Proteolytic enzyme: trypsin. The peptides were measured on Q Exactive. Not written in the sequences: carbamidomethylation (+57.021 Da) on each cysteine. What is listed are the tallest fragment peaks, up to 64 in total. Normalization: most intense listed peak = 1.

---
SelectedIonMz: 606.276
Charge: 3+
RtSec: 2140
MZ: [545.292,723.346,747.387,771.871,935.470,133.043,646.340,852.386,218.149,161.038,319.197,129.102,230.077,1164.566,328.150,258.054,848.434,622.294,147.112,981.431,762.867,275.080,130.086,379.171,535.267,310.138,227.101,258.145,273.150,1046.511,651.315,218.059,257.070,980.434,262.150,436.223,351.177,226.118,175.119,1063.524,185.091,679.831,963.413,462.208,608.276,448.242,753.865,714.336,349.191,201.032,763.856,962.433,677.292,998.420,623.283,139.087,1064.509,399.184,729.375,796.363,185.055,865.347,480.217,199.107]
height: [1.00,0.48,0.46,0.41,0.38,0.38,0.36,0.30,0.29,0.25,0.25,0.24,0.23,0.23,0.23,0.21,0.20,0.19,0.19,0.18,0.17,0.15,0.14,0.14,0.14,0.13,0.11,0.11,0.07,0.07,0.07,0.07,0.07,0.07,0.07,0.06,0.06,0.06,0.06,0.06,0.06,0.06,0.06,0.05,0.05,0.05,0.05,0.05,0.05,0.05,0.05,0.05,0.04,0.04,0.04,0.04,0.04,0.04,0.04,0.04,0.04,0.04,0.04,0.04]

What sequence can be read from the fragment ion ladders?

Neutral mass 1815.806 Da (precursor m/z 606.276, 3+).

Series: y; read from: C-terminus; start: water plus a proton (19.018):
y1 147.112: +128.094 = K
y2 218.149: +71.037 = A
y3 319.197: +101.048 = T
y4 448.242: +129.045 = E
y5 545.292: +97.050 = P
y6 646.340: +101.048 = T
y7 747.387: +101.047 = T
y8 848.434: +101.047 = T
y9 935.470: +87.036 = S
y10 1063.524: +128.054 = Q
y11 1164.566: +101.042 = T
What remains between the final y ion and the whole peptide (MH+)? 652.25 = residues not identified by this step

Result: (652.25 Da)TQSTTTPETAK, incomplete where a mass is shown.

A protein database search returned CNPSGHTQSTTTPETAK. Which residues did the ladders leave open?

652.25 = C(cam)NPSGH (calculated 652.239)
Calculated mass 1815.806 Da; observed 1815.806 Da.

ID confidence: near certain, 99%
Annotation: [(147.112, "y1"), (218.149, "y2"), (319.197, "y3"), (448.242, "y4"), (545.292, "y5"), (273.150, "y5 2+"), (646.340, "y6"), (747.387, "y7"), (848.434, "y8"), (935.470, "y9"), (1063.524, "y10"), (1164.566, "y11"), (651.315, "y12 2+"), (679.831, "y13 2+"), (723.346, "y14 2+"), (771.871, "y15 2+"), (275.080, "b2"), (129.102, "y1-H2O"), (130.086, "y1-NH3"), (729.375, "y7-H2O"), (714.336, "y14-H2O 2+"), (762.867, "y15-H2O 2+"), (257.070, "b2-H2O"), (258.054, "b2-NH3"), (133.043, "a1"), (185.091, "int(PS)"), (199.107, "int(TP)"), (227.101, "int(PE)"), (310.138, "int(TPE-H2O)"), (328.150, "int(TPE)"), (379.171, "int(PSGH)"), (399.184, "int(PETA)"), (480.217, "int(PSGHT)"), (608.276, "int(PSGHTQ)")]